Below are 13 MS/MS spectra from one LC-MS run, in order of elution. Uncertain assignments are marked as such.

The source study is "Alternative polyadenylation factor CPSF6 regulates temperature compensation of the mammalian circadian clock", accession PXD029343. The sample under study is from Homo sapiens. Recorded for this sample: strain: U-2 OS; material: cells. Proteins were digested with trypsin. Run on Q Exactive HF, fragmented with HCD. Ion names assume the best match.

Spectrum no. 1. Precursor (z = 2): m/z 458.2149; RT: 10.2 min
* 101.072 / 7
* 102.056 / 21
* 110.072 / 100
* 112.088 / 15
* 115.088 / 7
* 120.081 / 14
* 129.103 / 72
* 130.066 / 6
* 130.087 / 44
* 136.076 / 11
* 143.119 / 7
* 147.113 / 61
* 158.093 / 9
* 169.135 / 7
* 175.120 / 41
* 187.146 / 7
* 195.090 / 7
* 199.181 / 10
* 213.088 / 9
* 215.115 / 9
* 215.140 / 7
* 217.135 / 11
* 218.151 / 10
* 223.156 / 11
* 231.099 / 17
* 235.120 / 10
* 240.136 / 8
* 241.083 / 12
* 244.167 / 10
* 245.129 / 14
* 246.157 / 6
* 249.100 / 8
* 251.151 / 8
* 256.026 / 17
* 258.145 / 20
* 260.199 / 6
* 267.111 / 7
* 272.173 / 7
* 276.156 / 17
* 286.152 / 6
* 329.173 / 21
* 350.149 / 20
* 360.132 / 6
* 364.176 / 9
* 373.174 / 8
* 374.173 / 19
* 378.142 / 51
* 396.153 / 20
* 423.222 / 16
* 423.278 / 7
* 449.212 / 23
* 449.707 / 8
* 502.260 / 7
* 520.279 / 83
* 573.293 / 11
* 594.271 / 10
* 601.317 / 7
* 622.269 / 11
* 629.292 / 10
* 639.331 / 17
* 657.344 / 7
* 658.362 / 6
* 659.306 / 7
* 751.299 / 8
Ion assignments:
mz,ion
102.06,a1+
110.07,imm(H)
120.08,imm(F)
129.10,y1-H2O+
130.09,y1-NH3+
147.11,y1+
217.14,int PF-CO
231.10,a2+
235.12,int HP
241.08,b2-H2O+
245.13,int PF
249.10,int EH-H2O
258.15,y2-H2O+
267.11,int EH
276.16,y2+
329.17,y5++
374.17,int PFE
378.14,b3-H2O+
396.15,b3+
423.22,y3+
449.21,precursor-H2O++
449.71,precursor-NH3++
520.28,y4+
622.27,b5-H2O+
639.33,y5-H2O+
657.34,y5+
Putative peptide: EEHPFEK - 0.99

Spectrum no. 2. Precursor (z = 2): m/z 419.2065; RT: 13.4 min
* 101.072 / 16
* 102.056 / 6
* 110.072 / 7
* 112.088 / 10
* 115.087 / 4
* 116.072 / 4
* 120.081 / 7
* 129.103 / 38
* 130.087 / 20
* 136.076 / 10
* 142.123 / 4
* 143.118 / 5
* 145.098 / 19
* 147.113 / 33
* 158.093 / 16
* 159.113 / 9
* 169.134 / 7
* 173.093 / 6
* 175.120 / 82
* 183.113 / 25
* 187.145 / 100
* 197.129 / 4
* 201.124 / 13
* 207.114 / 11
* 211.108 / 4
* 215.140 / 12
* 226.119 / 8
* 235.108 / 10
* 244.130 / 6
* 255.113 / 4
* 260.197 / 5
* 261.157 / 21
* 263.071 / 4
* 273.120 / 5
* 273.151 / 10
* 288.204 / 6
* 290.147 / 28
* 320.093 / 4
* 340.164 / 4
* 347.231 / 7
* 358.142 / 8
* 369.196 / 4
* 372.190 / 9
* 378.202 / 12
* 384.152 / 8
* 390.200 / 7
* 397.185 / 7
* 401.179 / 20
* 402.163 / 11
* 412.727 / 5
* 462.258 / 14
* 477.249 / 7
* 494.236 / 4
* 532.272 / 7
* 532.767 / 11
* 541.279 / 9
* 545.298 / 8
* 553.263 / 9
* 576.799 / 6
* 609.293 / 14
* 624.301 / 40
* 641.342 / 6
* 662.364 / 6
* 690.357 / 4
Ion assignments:
mz,ion
102.06,a1+
129.10,y1-H2O+
130.09,y1-NH3+
147.11,y1+
201.12,a2+
211.11,b2-H2O+
260.20,y2+
347.23,y3+
358.14,b3-H2O+
462.26,y4+
545.30,y5-CH4SO+
609.29,y5+
690.36,y6-H2O+
Putative peptide: EVM[+15.9949]DSLK - 0.99

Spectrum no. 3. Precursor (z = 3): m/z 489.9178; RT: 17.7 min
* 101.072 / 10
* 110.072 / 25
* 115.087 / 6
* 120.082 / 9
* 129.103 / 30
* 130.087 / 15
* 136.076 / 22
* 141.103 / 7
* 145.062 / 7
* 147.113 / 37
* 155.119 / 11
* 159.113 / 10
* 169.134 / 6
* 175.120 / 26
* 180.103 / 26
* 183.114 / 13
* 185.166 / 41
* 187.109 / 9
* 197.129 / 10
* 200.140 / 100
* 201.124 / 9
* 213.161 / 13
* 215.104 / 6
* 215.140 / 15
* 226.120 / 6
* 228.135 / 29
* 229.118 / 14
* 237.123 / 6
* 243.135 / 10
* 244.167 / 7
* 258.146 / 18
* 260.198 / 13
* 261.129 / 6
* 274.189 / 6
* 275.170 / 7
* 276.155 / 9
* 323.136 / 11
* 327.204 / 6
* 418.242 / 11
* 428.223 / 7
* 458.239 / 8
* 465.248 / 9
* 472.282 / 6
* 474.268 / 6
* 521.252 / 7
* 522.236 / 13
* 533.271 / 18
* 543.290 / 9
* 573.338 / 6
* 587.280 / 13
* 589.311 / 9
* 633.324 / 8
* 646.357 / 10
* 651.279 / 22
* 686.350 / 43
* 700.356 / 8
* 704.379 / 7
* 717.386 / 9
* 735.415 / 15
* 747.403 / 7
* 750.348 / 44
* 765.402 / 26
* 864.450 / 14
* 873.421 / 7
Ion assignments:
mz,ion
101.07,a1+
110.07,imm(H)
129.10,y1-H2O+
130.09,y1-NH3+
136.08,imm(Y)
147.11,y1+
226.12,b2+
323.14,b3-NH3+
428.22,y4+
465.25,y8++
521.25,b5-H2O+
522.24,b5-NH3+
704.38,y6+
Putative peptide: QPNAQPQYLHGSK - 0.90

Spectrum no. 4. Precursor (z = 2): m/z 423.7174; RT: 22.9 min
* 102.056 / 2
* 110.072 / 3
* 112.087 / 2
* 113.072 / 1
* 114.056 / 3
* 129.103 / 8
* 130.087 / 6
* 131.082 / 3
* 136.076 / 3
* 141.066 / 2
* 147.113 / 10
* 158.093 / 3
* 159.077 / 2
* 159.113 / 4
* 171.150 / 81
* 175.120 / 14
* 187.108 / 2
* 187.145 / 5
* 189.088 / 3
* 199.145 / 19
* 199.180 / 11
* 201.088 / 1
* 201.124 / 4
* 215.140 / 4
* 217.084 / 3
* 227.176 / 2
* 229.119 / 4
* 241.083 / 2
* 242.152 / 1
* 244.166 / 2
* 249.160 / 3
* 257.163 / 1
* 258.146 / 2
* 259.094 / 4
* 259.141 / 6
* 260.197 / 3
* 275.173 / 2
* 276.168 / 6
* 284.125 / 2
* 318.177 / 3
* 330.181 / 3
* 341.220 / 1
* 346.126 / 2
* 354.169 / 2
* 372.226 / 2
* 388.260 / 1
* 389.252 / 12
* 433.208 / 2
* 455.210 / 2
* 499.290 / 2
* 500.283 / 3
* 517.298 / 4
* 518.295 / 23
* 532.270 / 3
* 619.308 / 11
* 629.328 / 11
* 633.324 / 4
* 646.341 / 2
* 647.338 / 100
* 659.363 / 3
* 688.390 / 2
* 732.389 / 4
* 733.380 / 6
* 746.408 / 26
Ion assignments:
mz,ion
102.06,imm(E)
114.06,b1+
129.10,y1-H2O+
130.09,y1-NH3+
147.11,y1+
201.09,b2+
257.16,y2-H2O+
258.15,y2-NH3+
275.17,y2+
388.26,y3+
499.29,y4-H2O+
517.30,y4+
646.34,y5+
733.38,y6+
Putative peptide: [+42.0106]-ASEELQK - 0.90

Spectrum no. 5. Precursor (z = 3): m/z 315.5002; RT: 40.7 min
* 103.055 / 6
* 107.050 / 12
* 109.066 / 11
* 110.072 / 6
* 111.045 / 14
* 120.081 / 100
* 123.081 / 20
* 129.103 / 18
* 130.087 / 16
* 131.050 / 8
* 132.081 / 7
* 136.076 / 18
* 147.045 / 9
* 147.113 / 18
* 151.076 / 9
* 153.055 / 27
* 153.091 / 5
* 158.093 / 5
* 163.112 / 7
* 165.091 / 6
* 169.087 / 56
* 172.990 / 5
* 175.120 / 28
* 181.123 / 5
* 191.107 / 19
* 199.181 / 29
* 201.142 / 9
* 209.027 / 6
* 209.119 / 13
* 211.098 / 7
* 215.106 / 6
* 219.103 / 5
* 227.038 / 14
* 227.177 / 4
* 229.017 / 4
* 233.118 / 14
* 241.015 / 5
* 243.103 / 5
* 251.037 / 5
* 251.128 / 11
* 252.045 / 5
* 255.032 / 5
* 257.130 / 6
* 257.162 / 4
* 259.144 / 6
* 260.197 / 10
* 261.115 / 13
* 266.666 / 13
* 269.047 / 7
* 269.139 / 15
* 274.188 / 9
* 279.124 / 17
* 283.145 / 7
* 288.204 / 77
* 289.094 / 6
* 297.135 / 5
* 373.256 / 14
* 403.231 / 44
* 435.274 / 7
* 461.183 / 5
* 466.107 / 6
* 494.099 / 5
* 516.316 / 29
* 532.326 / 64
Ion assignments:
mz,ion
110.07,imm(H)
120.08,imm(F)
129.10,y1-H2O+
130.09,y1-NH3+
147.11,y1+
260.20,y2+
Putative peptide: DAHVDFLK - 0.80

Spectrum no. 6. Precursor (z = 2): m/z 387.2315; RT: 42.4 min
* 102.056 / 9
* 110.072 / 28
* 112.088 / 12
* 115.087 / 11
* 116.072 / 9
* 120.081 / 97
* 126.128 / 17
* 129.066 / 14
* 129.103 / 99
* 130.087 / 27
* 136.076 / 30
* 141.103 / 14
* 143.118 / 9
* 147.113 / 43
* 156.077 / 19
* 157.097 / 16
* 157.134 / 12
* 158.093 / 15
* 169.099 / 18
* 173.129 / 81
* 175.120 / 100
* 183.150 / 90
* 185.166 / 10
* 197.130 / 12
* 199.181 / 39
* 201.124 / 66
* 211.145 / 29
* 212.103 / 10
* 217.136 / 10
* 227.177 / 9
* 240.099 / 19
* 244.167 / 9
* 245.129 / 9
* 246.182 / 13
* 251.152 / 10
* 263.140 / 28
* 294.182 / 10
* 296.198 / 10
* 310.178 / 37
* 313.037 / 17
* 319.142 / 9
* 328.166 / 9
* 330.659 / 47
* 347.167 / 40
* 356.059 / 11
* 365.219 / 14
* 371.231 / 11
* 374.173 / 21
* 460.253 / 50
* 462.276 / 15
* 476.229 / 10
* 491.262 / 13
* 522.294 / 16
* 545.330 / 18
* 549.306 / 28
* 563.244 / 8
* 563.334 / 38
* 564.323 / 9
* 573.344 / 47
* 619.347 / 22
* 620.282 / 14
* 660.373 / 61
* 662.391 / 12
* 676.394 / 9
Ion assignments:
mz,ion
112.09,imm(R-NH3)
158.09,y1-NH3+
173.13,a2+
175.12,y1+
201.12,b2+
296.20,b3-H2O+
347.17,y3+
371.23,int SLIG
460.25,y4+
573.34,y5+
660.37,y6+
Putative peptide: LSLIGDR - 0.95

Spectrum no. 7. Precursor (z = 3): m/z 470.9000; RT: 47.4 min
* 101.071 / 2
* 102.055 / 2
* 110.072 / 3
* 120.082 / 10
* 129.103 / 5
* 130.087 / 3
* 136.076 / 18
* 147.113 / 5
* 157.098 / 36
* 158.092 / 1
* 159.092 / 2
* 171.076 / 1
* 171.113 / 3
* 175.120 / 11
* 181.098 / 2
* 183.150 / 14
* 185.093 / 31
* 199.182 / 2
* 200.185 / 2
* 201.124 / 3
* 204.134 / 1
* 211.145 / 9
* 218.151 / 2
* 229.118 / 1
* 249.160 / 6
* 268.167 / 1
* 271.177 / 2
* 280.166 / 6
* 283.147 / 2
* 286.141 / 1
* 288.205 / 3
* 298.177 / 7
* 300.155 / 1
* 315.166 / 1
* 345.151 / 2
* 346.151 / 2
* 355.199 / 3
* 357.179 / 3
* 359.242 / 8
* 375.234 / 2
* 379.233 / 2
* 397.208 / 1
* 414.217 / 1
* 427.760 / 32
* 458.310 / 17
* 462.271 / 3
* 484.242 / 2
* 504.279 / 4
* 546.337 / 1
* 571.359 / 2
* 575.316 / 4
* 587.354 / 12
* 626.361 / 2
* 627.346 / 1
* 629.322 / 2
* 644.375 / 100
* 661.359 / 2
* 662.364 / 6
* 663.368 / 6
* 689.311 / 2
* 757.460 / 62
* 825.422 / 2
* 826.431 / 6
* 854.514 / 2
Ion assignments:
mz,ion
101.07,imm(Q)
102.06,imm(E)
110.07,imm(H)
120.08,imm(F)
136.08,imm(Y)
158.09,y1-NH3+
175.12,y1+
375.23,y3+
414.22,b3+
504.28,y4+
575.32,y5+
689.31,b5+
Putative peptide: YHLM[+15.9949]QFAEVTR - 0.90
Apparently also in the isolation window: SPLGEVAIR (2+, m/z 471.28): b2+ 185.09, y2+ 288.21, b3+ 298.18, b4+ 355.20, y3+ 359.24, y4+ 458.31, b5+ 484.24, y5+ 587.35, y6+ 644.38, y7+ 757.46, y8+ 854.51

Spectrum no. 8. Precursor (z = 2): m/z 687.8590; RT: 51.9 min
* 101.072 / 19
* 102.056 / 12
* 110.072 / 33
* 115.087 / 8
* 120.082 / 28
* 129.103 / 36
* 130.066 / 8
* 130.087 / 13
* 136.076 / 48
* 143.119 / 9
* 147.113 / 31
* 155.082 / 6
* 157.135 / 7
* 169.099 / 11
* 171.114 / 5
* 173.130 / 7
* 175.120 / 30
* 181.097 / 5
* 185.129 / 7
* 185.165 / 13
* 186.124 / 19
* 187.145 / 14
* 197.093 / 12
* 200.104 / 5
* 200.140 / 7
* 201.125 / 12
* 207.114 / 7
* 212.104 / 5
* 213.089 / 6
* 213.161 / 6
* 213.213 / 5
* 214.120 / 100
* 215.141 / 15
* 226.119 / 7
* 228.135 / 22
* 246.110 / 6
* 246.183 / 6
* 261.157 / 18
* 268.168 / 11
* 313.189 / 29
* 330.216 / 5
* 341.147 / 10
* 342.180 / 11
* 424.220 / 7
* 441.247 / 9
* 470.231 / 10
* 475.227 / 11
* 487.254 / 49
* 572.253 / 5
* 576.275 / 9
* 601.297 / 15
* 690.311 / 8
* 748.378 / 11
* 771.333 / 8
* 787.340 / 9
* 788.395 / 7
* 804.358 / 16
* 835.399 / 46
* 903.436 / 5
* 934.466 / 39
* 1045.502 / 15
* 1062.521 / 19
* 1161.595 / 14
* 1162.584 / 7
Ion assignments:
mz,ion
101.07,imm(Q)
102.06,imm(E)
120.08,imm(F)
129.10,y1-H2O+
130.09,y1-NH3+
147.11,y1+
186.12,a2+
197.09,b2-NH3+
200.14,int VQ-CO
212.10,int NP
214.12,b2+
228.14,int VQ
261.16,y2+
313.19,b3+
341.15,int NPE
342.18,int NVQ
424.22,b4-NH3+
441.25,b4+
470.23,y4-NH3+
487.25,y4+
601.30,y5+
835.40,y7+
934.47,y8+
1045.50,y9-NH3+
1062.52,y9+
1161.60,y10+
Putative peptide: VNVQVSFNPENK - 0.99

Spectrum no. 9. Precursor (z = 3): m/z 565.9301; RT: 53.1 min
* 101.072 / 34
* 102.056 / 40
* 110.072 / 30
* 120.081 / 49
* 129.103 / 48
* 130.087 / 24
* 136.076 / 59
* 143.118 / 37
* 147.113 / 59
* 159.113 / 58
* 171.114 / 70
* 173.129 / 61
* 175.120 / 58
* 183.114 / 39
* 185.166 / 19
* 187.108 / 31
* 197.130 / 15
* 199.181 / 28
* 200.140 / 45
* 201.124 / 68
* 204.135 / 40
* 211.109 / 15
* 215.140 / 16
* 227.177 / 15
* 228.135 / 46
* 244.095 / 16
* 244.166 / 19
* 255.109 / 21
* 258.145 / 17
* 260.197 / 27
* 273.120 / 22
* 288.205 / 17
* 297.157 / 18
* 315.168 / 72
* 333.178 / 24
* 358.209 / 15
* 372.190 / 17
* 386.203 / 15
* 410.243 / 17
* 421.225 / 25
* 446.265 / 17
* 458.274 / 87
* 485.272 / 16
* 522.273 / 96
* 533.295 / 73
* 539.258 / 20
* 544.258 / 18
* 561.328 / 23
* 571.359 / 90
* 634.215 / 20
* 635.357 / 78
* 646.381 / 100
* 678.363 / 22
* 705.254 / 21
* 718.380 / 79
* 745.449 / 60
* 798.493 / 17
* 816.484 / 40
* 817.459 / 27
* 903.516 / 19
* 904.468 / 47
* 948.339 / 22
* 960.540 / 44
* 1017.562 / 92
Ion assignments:
mz,ion
101.07,a2+
102.06,imm(E)
175.12,y1+
244.10,b3+
421.23,y3+
458.27,y4-CH4SO+
522.27,y4+
571.36,y5-CH4SO+
634.22,b6+
635.36,y5+
705.25,b7+
948.34,b9+
Putative peptide: AGDM[+15.9949]ENAENILTVM[+15.9949]R - 0.90

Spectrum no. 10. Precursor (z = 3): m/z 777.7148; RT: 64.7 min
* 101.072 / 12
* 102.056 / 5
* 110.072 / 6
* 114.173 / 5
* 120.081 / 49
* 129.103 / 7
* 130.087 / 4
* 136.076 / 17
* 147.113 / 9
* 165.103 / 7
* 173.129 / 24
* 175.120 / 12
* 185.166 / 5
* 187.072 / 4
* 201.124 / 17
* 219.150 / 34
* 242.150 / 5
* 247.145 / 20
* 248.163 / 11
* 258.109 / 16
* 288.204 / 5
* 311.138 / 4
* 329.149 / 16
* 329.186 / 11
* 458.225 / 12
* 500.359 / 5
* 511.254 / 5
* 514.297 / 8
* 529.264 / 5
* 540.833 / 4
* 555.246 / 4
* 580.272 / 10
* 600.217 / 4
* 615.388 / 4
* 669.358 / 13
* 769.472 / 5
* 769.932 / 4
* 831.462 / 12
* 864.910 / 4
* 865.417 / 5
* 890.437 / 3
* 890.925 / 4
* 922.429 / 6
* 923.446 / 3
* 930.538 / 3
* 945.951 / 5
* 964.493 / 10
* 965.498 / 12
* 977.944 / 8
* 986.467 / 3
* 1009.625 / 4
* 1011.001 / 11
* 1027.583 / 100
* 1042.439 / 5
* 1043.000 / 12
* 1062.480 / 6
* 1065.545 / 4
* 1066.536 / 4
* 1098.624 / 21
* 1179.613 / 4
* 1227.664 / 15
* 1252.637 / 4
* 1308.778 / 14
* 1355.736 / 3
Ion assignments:
mz,ion
101.07,imm(Q)
102.06,imm(E)
110.07,imm(H)
120.08,imm(F)
175.12,y1+
219.15,a2+
247.15,b2+
288.20,y2+
864.91,y15++
865.42,y15++ iso1
922.43,y16++
977.94,y17-NH3++
986.47,y17++
1011.00,y18-CH4SO++
1043.00,y18++
1179.61,y10+
Putative peptide: FVLQDGAHHM[+15.9949]VDSNEISFIR - 0.90
Apparently also in the isolation window: SIQEAPVSEDLVIR (2+, m/z 778.43): b2+ 201.12, b3+ 329.19, b4+ 458.23, y4+ 500.36, b5+ 529.26, y5+ 615.39, y7+ 831.46, y9+ 1027.58, y10+ 1098.62, y11+ 1227.66

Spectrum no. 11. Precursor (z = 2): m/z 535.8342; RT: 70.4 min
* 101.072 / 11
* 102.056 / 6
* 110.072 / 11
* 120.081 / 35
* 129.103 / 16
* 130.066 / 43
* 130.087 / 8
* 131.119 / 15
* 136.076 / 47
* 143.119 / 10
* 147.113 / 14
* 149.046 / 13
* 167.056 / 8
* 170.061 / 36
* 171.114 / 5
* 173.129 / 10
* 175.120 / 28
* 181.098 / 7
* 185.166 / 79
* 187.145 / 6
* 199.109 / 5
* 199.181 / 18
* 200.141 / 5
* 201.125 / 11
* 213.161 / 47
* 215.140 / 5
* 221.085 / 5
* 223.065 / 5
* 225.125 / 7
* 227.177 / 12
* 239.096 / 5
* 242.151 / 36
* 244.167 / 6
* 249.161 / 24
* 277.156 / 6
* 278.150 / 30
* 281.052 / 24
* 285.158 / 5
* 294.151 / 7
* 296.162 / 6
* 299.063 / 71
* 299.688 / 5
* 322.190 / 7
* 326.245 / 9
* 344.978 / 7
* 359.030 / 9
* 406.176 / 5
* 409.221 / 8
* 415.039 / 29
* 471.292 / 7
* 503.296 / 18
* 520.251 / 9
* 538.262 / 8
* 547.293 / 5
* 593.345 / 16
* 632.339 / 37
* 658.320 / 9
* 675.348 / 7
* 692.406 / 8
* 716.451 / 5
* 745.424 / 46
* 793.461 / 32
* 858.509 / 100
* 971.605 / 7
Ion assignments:
mz,ion
102.06,imm(E)
175.12,y1+
185.17,a2+
213.16,b2+
326.25,b3+
503.30,y4+
632.34,y5+
745.42,y6+
858.51,y7+
Putative peptide: VILLENLTR - 0.99

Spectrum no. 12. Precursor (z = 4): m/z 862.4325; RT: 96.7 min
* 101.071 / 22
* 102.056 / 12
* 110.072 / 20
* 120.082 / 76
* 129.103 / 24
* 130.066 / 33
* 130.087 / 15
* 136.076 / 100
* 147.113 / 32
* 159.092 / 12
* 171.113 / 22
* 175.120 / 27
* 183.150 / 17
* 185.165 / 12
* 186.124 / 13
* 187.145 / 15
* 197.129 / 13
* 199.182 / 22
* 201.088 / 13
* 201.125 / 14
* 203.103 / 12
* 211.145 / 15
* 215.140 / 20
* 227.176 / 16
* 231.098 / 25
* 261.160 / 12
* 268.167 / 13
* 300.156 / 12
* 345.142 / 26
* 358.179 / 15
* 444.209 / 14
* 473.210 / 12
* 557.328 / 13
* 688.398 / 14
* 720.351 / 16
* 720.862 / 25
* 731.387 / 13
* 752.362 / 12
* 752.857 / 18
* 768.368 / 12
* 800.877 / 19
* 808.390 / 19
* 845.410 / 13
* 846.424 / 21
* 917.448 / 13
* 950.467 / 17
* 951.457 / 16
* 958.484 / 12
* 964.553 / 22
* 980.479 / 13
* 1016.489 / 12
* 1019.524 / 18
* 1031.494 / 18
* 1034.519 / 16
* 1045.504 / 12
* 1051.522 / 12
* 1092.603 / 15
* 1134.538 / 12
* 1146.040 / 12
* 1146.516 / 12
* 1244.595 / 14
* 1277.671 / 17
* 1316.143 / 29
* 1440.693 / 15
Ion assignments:
mz,ion
102.06,imm(E)
110.07,imm(H)
120.08,imm(F)
129.10,y1-H2O+
130.09,y1-NH3+
136.08,imm(Y)
147.11,y1+
203.10,a2+
231.10,b2+
345.14,b3+
358.18,int PLM[+15.9949]
444.21,b4+
557.33,y5+
720.35,y14-CH4SO++
731.39,y7+
752.36,y14++
752.86,y14++ iso1
768.37,y21+++
846.42,y8+
917.45,y9+
1031.49,y10+
1146.52,y11+
Putative peptide: TENVFVDEPLIHATTYIPLM[+15.9949]DNADSSPVVDK - 0.90

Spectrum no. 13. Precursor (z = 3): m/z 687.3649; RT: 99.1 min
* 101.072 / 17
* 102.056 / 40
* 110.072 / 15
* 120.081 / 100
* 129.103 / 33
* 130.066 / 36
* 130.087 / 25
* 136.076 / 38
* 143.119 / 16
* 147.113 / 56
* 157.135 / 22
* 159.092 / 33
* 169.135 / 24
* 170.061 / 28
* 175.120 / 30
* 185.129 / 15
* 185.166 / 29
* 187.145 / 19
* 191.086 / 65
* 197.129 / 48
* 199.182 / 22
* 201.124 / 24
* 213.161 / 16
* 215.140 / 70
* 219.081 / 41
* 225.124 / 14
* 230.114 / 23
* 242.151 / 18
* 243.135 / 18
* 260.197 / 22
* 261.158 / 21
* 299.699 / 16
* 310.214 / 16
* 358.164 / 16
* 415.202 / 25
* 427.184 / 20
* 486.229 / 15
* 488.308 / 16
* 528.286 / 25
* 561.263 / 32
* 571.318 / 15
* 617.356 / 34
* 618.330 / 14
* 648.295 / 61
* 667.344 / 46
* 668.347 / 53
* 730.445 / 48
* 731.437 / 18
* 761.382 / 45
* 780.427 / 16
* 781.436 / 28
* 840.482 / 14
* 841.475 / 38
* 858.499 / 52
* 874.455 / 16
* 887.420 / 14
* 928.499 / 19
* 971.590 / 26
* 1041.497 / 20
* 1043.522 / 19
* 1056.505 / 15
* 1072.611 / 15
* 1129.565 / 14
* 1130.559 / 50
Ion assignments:
mz,ion
101.07,imm(Q)
102.06,imm(E)
129.10,y1-H2O+
130.09,y1-NH3+
147.11,y1+
187.15,y3++
191.09,a2+
219.08,b2+
260.20,y2+
310.21,int PVI
358.16,int LED
415.20,b4+
488.31,y4+
528.29,b5+
617.36,y5+
730.45,y6+
840.48,y7-H2O+
841.48,y7-NH3+
858.50,y7+
887.42,b8+
971.59,y8+
1072.61,y9+
Putative peptide: M[+15.9949]APVITEETTLQLEDIIK - 0.90